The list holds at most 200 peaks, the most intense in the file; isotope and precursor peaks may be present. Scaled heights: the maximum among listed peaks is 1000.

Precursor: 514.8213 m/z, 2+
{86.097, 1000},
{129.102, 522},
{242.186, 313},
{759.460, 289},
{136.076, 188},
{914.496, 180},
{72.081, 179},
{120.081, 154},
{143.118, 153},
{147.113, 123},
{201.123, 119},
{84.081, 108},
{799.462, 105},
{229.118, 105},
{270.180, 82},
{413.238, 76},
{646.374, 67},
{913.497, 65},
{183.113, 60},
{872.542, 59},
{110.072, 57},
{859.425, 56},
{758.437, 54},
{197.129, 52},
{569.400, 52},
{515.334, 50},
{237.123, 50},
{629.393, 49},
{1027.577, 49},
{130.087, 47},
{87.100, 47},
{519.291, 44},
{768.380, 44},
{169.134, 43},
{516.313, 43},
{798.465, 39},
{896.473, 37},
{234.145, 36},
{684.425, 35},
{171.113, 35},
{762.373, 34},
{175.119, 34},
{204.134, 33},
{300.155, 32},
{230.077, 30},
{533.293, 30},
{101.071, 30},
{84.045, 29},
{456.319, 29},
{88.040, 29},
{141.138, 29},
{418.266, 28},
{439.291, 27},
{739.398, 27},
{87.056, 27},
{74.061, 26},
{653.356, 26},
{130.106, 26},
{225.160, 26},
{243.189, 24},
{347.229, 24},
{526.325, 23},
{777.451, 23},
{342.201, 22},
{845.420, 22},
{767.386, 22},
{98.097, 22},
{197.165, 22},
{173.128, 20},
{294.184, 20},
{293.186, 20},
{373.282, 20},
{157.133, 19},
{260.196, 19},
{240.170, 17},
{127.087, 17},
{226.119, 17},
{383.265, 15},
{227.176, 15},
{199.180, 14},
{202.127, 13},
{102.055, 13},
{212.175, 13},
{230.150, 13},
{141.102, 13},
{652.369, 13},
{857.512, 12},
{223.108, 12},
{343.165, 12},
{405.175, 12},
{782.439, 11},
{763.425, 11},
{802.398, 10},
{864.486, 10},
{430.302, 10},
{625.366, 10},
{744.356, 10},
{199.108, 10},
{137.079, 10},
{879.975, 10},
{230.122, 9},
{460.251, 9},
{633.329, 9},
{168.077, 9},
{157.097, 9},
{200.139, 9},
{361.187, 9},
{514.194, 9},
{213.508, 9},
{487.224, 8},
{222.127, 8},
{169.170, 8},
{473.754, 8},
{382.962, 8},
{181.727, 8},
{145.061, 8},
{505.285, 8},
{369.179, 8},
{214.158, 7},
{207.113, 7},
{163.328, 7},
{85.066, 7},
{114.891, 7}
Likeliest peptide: (+57.02)-VIIIDALSK
How sure: good, 90%
Modified residues: carbamidomethylation on the N-terminus
Molecular formula: C47H85N11O14
Error: +0.3 ppm
Share of listed intensity explained: 55%
Protein match: prolyl oligopeptidase (SAMN05444388_101632, A0A1M5GZK3)
Residues: 167-175
Organism: Flavobacterium johnsoniae
Neutral mass: 1027.628 Da
Stretches of unproven order: none
Peak identities: {"72.081": "immonium V", "84.081": "immonium K-NH3", "86.097": "immonium L/I", "87.100": "immonium L/I 13C", "88.040": "immonium D", "129.102": "a1", "130.087": "y1-NH3", "130.106": "a1 13C", "147.113": "y1", "157.097": "b1", "199.180": "int II-CO", "201.123": "y4-NH3^2", "227.176": "int II", "229.118": "int ID", "230.122": "int ID 13C", "234.145": "y2", "242.186": "a2", "243.189": "a2 13C", "270.180": "b2", "300.155": "int IDA", "342.201": "int IID", "347.229": "y3", "383.265": "b3", "413.238": "int IIDA", "418.266": "y4", "533.293": "y5", "646.374": "y6", "759.460": "y7", "872.542": "y8"}

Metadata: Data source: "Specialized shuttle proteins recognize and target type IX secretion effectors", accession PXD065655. The sample material stems from Flavobacterium johnsoniae. Proteins were cut into peptides with trypsin. Source instrument: Q Exactive Plus. Fragment peaks have been charge-reduced to 1+ wherever their charge could be determined.